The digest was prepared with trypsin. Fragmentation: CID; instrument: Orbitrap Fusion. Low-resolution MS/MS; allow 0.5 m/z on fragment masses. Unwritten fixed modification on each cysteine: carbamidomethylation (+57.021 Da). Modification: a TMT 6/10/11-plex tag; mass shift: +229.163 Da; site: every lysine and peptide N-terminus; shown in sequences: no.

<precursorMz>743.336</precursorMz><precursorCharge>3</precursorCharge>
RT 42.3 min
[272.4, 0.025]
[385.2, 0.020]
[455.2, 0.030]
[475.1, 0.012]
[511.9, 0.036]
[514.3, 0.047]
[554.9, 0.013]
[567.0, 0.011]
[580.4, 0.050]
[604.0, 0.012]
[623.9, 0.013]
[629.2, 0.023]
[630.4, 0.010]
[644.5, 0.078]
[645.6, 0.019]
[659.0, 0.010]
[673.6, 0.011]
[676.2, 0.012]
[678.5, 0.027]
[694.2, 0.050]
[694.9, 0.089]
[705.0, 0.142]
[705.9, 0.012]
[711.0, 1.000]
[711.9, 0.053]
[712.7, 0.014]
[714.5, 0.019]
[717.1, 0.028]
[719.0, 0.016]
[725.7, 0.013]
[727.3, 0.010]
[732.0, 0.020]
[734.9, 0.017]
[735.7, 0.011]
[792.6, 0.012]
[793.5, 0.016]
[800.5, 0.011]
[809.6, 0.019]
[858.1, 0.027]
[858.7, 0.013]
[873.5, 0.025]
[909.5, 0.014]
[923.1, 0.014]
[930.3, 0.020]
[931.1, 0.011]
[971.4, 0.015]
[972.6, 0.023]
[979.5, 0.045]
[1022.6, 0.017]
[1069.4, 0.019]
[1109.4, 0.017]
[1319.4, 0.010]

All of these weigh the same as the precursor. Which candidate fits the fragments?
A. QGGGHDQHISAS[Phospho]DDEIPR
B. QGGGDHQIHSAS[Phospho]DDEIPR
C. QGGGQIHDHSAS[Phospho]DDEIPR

B: QGGGDHQIHSAS[Phospho]DDEIPR.

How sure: 0.90
Other contenders: QGGGDHQIHS[Phospho]ASDDEIPR 0.10
Peaks accounted for under the best match: y2 +PR at 272.4; y4 +EI at 514.3; y5 +D at 629.2; b5 at 644.5; b8++ +HQI at 511.9; b14++ at 858.1; b12-H3PO4++ at 694.2; b15-H3PO4++ at 873.5; b16-H3PO4++ at 930.3; precursor-H3PO4+++ at 711.0; y5 iso1 at 630.4; b5 iso1 at 645.6